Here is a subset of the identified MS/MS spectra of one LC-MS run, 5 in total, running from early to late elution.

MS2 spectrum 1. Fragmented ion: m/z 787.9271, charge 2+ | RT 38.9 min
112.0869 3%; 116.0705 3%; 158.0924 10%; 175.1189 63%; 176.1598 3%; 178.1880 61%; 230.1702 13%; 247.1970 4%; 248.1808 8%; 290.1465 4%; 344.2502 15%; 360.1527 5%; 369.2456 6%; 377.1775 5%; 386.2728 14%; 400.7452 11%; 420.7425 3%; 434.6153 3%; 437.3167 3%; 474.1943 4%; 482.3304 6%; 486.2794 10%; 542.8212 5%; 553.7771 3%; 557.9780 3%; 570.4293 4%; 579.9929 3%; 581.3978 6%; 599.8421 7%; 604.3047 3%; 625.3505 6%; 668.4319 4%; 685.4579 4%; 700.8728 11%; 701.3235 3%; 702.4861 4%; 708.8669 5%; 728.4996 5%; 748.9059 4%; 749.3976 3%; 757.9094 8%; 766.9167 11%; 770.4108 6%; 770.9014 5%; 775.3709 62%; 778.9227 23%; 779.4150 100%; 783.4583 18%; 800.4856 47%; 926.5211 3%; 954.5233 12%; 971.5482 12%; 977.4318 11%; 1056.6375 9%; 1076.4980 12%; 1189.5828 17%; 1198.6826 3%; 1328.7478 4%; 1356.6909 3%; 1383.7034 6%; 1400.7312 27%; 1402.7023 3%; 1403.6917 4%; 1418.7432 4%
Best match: [+229.1629]-RLVSDGNINSDR (99%)
Matched intensity: 72%
Assigned peaks: 779.4150 precursor-NH3²⁺, 175.1189 y1, 775.3709 y7, 800.4856 b5, 1400.7312 b11, 778.9227 precursor-H2O²⁺, 783.4583 b5-NH3, 1189.5828 y11, 386.2728 b1, 230.1702 whole tag, 954.5233 b7-NH3, 971.5482 b7, 1076.4980 y10, 700.8728 b11²⁺, 977.4318 y9, 486.2794 b7²⁺, 158.0924 y1-NH3, 599.8421 b9²⁺, 482.3304 b2-NH3, 581.3978 b3-NH3, 1383.7034 b11-NH3, 360.1527 y3-NH3, 542.8212 b8²⁺, 377.1775 y3, 474.1943 y4-NH3, 290.1465 y2, 668.4319 b4-NH3, 570.4293 a3, 685.4579 b4, 604.3047 y5, 420.7425 b6-NH3²⁺, 701.3235 y6-NH3, 1198.6826 b9, 112.0869 imm(R-NH3)

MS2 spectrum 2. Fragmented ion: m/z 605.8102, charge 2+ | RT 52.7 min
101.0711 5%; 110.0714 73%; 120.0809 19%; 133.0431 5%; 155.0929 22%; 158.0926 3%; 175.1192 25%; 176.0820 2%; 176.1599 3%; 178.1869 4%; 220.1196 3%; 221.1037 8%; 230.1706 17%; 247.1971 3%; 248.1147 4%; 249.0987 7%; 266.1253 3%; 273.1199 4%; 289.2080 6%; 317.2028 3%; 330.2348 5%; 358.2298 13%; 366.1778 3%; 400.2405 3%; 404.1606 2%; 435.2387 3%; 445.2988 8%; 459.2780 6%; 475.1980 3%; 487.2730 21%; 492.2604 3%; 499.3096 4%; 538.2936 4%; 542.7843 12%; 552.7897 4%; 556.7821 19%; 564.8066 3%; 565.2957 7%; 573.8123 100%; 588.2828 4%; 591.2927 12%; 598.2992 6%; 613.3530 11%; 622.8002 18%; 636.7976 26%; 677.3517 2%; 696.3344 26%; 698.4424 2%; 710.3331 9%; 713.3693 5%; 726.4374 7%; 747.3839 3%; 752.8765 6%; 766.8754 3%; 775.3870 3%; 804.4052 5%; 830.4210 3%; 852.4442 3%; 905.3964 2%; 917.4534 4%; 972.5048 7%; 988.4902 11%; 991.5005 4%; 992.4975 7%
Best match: [+229.1629]-SM[+15.9949]VNLMDR (90%)
Matched intensity: 32%
Assigned peaks: 573.8123 precursor-CH4SO²⁺, 175.1192 y1, 230.1706 whole tag, 613.3530 b4-CH4SO, 726.4374 b5-CH4SO, 972.5048 b7-CH4SO, 289.2080 a1, 499.3096 b3-CH4SO, 273.1199 y2-NH3, 830.4210 y7-CH4SO, 400.2405 b2-CH4SO, 317.2028 b1, 747.3839 y6, 158.0926 y1-NH3, 404.1606 y3-NH3, 677.3517 b4

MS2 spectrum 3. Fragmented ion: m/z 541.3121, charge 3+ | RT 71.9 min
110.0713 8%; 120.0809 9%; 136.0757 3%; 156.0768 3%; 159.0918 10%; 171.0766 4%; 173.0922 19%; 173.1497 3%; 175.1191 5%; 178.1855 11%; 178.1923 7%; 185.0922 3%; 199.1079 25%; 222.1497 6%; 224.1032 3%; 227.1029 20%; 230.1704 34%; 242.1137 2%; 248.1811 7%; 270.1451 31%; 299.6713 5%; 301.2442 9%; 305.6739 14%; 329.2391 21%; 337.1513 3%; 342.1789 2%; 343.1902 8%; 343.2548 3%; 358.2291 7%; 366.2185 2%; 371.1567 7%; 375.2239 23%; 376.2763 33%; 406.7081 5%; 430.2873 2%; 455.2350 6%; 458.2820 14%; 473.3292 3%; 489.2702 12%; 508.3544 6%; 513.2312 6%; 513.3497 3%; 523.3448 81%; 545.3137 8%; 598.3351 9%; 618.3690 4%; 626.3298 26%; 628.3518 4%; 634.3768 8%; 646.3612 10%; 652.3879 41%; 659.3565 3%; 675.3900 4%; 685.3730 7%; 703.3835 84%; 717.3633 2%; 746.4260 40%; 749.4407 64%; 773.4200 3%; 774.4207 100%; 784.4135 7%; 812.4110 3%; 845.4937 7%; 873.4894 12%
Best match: [+229.1629]-VESTGAVPEFK[+229.1629] (99%)
Matched intensity: 71%
Assigned peaks: 774.4207 b6, 703.3835 b5, 523.3448 y2, 749.4407 y4, 652.3879 y3, 746.4260 a6, 230.1704 whole tag, 376.2763 y1, 199.1079 internal PE-CO, 375.2239 y4²⁺, 329.2391 b1, 227.1029 internal PE, 458.2820 b2, 873.4894 b7, 646.3612 b4, 301.2442 a1, 120.0809 imm(F), 634.3768 y3-H2O, 545.3137 b3, 685.3730 b5-H2O, 845.4937 a7, 618.3690 a4, 675.3900 a5, 628.3518 b4-H2O, 430.2873 a2, 366.2185 y4-H2O²⁺

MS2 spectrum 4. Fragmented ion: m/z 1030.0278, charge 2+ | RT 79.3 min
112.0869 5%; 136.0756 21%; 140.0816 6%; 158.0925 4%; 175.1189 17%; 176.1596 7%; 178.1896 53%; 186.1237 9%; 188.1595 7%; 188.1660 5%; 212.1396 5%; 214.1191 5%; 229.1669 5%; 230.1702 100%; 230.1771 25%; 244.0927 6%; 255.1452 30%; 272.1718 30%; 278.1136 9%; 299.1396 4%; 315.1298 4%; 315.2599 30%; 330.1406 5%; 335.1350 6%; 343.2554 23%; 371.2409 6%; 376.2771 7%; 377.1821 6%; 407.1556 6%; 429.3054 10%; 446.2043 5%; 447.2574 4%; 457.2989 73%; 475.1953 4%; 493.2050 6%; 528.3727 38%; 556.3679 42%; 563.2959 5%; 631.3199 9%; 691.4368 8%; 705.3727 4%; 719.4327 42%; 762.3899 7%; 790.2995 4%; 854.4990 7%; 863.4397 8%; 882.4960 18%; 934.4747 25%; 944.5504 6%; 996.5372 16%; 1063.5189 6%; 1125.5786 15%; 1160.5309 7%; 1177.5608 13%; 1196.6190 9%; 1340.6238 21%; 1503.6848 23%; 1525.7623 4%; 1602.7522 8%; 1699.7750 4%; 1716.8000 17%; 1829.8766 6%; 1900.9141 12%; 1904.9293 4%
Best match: [+229.1629]-INVYYNEATGGNYVPR (99%)
Matched intensity: 81%
Assigned peaks: 230.1702 whole tag, 457.2989 b2, 719.4327 b4, 556.3679 b3, 528.3727 a3, 255.1452 y2-NH3, 315.2599 a1, 272.1718 y2, 934.4747 y9, 1503.6848 y13, 343.2554 b1, 136.0756 imm(Y), 1340.6238 y12, 882.4960 b5, 175.1189 y1, 1716.8000 y15, 996.5372 b6, 1125.5786 b7, 1177.5608 y11, 429.3054 a2, 631.3199 y5-NH3, 1196.6190 b8, 186.1237 internal NV-CO, 278.1136 internal YN, 863.4397 y8, 1602.7522 y14, 691.4368 a4, 762.3899 y7, 1160.5309 y11-NH3, 854.4990 a5, 407.1556 internal YNE, 371.2409 y3, 1063.5189 y10, 377.1821 internal NVY, 244.0927 internal NE, 335.1350 internal GNY, 214.1191 internal NV, 112.0869 imm(R-NH3), 330.1406 internal TGGN, 705.3727 y6, 1699.7750 y15-NH3, 1525.7623 b12, 315.1298 internal NEA, 158.0925 y1-NH3

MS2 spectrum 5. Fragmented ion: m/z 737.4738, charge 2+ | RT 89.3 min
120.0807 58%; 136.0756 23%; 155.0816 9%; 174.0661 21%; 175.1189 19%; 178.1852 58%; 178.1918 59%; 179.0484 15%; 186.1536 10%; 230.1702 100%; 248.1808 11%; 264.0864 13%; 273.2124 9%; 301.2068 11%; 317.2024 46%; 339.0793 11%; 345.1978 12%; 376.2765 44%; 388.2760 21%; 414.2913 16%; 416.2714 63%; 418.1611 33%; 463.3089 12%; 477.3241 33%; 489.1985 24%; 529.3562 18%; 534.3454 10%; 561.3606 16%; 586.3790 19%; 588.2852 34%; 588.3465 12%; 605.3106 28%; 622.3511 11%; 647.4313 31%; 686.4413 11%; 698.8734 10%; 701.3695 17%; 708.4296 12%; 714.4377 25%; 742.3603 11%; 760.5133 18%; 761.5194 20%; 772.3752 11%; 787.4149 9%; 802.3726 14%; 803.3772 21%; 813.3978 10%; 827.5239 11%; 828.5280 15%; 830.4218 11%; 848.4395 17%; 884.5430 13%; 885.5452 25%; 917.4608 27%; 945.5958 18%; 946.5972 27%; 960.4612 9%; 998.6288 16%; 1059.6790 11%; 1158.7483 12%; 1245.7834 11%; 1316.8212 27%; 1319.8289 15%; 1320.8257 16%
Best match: [+229.1629]-SVLGQLGITK[+229.1629] (99%)
Matched intensity: 34%
Assigned peaks: 230.1702 whole tag, 416.2714 b2, 317.2024 b1, 376.2765 y1, 477.3241 y2, 647.4313 y4, 714.4377 b5, 388.2760 a2, 586.3790 b4, 760.5133 y5, 529.3562 b3, 945.5958 y7, 884.5430 b7, 827.5239 b6, 686.4413 a5

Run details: Species sampled: Homo sapiens. Micro-dissected arteriolar rings lysed in urea/thiourea/CHAPS buffer, FASP tryptic digestion, TMT 10-plex labelling, pooled, high-pH reverse-phase offline fractionation, low-pH nano-LC-MS/MS with data-dependent top-15 HCD on Orbitrap. Protease: trypsin. Instrument: Q Exactive; fragmentation: HCD.